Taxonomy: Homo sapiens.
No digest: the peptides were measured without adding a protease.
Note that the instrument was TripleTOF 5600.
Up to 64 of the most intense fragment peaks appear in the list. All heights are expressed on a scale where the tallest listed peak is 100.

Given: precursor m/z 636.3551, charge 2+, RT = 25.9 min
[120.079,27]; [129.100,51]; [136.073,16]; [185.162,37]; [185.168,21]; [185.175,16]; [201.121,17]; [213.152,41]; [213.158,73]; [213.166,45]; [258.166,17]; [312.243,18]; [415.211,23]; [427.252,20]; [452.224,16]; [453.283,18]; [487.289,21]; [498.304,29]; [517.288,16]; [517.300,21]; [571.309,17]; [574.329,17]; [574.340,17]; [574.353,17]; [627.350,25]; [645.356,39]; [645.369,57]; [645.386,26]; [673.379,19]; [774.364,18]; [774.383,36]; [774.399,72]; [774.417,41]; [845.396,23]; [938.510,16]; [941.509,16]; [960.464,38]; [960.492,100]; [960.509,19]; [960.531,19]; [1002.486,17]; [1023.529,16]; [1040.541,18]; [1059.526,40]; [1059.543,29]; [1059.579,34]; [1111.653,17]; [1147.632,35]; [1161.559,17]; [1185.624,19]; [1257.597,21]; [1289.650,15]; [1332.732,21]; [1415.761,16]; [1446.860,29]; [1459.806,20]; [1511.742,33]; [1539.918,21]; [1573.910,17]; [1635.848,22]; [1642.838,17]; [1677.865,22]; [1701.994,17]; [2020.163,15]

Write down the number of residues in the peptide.
It has 12 residues.

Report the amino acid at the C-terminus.
Glutamate (E).

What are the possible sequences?
LVVWEAGKAGLE, 0.99

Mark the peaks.
185.162 a2, 213.158 b2, 498.304 b4, 517.300 y5, 571.309 y11-NH3^2, 574.329 y6, 627.350 b5, 645.356 y7, 774.399 y8, 960.492 y9, 1059.543 y10

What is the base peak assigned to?
Ion: y9. m/z: 960.492. Corresponds to the last 9 residues (WEAGKAGLE), charge 1+.

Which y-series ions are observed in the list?
y5, y6, y7, y8, y9 and y10.